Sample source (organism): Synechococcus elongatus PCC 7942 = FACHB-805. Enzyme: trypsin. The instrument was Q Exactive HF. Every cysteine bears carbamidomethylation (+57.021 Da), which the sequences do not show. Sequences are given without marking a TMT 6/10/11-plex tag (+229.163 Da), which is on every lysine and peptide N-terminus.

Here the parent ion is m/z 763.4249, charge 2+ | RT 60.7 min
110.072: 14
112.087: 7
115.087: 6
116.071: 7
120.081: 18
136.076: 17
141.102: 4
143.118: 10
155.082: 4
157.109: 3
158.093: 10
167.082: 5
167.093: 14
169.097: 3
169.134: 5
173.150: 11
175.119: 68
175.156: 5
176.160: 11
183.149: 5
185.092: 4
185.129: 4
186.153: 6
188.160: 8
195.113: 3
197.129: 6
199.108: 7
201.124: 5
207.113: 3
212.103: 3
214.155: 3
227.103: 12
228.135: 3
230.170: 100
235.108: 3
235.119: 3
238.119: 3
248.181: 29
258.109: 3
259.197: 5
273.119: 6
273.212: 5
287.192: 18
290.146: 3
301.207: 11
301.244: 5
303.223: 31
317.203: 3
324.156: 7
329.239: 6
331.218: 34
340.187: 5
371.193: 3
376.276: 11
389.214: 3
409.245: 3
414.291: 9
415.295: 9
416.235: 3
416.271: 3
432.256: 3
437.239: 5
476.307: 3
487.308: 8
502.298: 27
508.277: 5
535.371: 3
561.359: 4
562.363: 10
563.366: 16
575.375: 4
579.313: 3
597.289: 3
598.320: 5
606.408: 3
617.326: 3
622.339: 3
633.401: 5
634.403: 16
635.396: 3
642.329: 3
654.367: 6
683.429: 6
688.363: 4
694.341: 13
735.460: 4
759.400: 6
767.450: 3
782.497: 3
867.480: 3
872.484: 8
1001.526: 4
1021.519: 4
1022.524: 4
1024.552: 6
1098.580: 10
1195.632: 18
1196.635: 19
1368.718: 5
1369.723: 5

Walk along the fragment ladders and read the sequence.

Precursor: m/z 763.4249; charge: 2+; neutral mass: 1524.835 Da.

We read the y series from the C-terminus, starting from water plus a proton (19.018):
y1 175.119: +156.101 = R
y2 290.146: +115.027 = D
y3 389.214: +99.068 = V
y4 502.298: +113.084 = L/I
y5 617.326: +115.028 = D
y6 688.363: +71.037 = A
y7 759.400: +71.037 = A
y8 872.484: +113.084 = L/I
y9 1001.526: +129.042 = E
y10 1098.580: +97.054 = P
y11 1195.632: +97.052 = P
Remainder from the last y ion to MH+: 330.21 = T with the terminal +229.16

b ions: N-terminus first, starting mass one proton (1.007):
b1 331.218: +330.211 = T with the terminal +229.16
b ion 654.367: +323.149 = a gap that may be H + W (this step gives no order)
b ion 767.450: +113.083 = L/I
b ion 1024.552: +257.102 = a gap that may be A + W, or C(+57.02) + P, or E + Q (this step gives no order)

The peptide comes out as TPPELAADIVDR, calculated mass 1524.835 Da. Telling L from I takes more than these masses.

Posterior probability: 99%
Peak labels: 112.09 imm(R-NH3); 157.11 y1-H2O; 158.09 y1-NH3; 175.12 y1; 230.17 intact tag; 258.11 internal AAD; 273.12 y2-NH3; 290.15 y2; 303.22 a1; 324.16 internal PPE; 331.22 b1; 340.19 internal PEL; 371.19 internal LAAD; 389.21 y3; 437.24 internal PPEL; 502.30 y4; 508.28 internal PPELA; 579.31 internal PPELAA; 597.29 internal PELAAD; 598.32 y11^2; 617.33 y5; 654.37 b4; 688.36 y6; 759.40 y7; 767.45 b5; 872.48 y8; 1001.53 y9; 1024.55 b8; 1098.58 y10; 1195.63 y11; 1196.64 y11 M+1